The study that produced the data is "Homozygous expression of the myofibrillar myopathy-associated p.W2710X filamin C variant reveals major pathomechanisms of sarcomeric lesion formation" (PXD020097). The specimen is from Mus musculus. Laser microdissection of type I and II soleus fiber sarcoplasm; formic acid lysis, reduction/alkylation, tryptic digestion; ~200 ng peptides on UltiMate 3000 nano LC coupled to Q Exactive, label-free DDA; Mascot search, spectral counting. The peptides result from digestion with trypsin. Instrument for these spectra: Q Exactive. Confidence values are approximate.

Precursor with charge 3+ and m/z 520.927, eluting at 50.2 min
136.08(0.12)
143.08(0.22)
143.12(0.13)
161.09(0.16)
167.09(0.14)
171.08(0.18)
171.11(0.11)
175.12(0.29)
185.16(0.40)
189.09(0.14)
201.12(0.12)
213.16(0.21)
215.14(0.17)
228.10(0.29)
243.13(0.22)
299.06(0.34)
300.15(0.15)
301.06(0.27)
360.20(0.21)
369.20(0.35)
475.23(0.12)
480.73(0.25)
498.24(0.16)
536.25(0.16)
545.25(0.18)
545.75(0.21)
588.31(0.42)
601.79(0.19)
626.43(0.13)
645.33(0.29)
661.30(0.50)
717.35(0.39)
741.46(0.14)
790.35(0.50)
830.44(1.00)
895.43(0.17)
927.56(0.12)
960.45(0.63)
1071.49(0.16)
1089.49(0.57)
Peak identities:
175.12 → y1 +R
369.20 → y2 +H[+57.0215]
498.24 → y3 +E
661.30 → y4 +Y
790.35 → y5 +E
960.45 → y7 +GL
480.73 → y7^2
1089.49 → y8 +E
545.25 → y8^2
601.79 → y9^2 +I
189.09 → b2 +ST
1071.49 → y8-18
536.25 → y8-18^2
171.08 → b2-18
228.10 → b3-18
161.09 → a2
143.12 → int. GL-28
171.11 → int. GL
215.14 → int. IE-28
243.13 → int. IE
300.15 → int. IEG
136.08 → imm. Y
545.75 → y8^2 M+1
ID: STGLIEGLEYEH[+57.0215]R [0.90]
Chemical formula: C67H105N19O24
Calculated monoisotopic mass: 1559.7580 Da
Intensity explained: 55%
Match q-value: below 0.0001
Protein: Titin (Ttn, A2ASS6)
Location: 31782-31794
Protein's organism: Mus musculus
Observed mass: 1559.759 Da